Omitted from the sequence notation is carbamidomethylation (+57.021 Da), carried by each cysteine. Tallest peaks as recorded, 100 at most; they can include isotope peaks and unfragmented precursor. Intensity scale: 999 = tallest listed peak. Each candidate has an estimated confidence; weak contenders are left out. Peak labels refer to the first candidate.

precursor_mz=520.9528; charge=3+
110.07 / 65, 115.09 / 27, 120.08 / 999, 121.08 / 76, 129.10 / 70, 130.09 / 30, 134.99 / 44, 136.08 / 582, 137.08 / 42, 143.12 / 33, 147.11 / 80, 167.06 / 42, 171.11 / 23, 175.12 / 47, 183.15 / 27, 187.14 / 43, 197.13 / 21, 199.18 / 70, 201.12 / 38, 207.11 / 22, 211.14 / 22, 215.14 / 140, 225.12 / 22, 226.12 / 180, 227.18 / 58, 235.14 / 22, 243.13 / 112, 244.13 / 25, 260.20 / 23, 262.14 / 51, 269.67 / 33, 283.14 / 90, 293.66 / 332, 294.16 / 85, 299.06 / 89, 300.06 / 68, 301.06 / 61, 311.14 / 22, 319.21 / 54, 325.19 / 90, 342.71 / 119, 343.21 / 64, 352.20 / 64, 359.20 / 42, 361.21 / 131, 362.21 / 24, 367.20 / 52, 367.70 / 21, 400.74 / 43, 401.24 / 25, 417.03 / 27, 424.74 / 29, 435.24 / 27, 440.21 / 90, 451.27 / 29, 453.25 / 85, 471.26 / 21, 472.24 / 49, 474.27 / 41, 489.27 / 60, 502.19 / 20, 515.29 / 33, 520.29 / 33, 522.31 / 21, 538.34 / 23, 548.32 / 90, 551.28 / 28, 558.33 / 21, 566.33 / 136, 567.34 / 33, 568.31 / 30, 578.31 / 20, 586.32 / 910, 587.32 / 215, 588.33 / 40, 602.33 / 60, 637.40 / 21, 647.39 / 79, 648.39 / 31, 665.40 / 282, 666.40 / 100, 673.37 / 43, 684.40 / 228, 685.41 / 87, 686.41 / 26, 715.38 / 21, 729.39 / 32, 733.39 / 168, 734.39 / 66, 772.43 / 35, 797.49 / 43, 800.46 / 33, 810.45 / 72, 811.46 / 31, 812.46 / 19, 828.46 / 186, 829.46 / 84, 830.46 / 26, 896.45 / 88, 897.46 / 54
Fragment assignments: 120.08 is imm(F) | 586.32 is y5 | 136.08 is imm(Y) | 293.66 is y5^2 | 665.40 is b6 | 587.32 is y5 M+1 | 828.46 is b7 | 226.12 is int. PQ | 733.39 is y6 | 215.14 is b2 | 566.33 is b5 | 361.21 is y3 | 666.40 is b6 M+1 | 325.19 is int. PQV | 283.14 is int. YF-CO | 440.21 is y7-NH3^2 | 548.32 is b5-H2O | 896.45 is y7 | 294.16 is y5^2 M+1 | 453.25 is b4 | 829.46 is b7 M+1 | 147.11 is y1 | 647.39 is b6-H2O | 121.08 is imm(F) M+1 | 810.45 is b7-H2O | 129.10 is y1-H2O | 734.39 is y6 M+1 | 110.07 is imm(H) | 352.20 is b3 | 489.27 is y4 | 897.46 is y7 M+1 | 367.20 is y6^2 | 262.14 is y2 | 472.24 is y4-NH3 | 187.14 is a2 | 137.08 is imm(Y) M+1 | 588.33 is y5 M+2 | 567.34 is b5 M+1 | 800.46 is a7 | 811.46 is b7-H2O M+1 | 648.39 is b6-H2O M+1 | 568.31 is y5-H2O | 130.09 is y1-NH3 | 451.27 is int. HTLV | 435.24 is b4-H2O | 830.46 is b7 M+2 | 362.21 is y3 M+1 | 538.34 is a5 | 311.14 is int. YF | 367.70 is y6^2 M+1 | 637.40 is a6 | 471.26 is y4-H2O | 197.13 is b2-H2O | 715.38 is y6-H2O | 812.46 is b7-H2O M+2
Rank 1: TLHTLVYFPQVDK - very high, 99%
PTMs: none | Precursor error: +1.1 ppm | Explained intensity: 76% | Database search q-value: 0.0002 | Protein: long-chain-fatty-acid--CoA ligase (WBGene00281865, A0A8R1UY17) | Organism: Pristionchus pacificus

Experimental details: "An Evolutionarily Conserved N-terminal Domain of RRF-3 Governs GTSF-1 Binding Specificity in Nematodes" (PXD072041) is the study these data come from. Organisms in this study: Caenorhabditis briggsae and Pristionchus pacificus. Experimental condition: material: whole animals (gravid adults); genotype: wild type; treatment: IgG control (rabbit IgG); time: adult; extract: immunoprecipitation. Protease used: trypsin. Setup: Q Exactive Plus, HCD.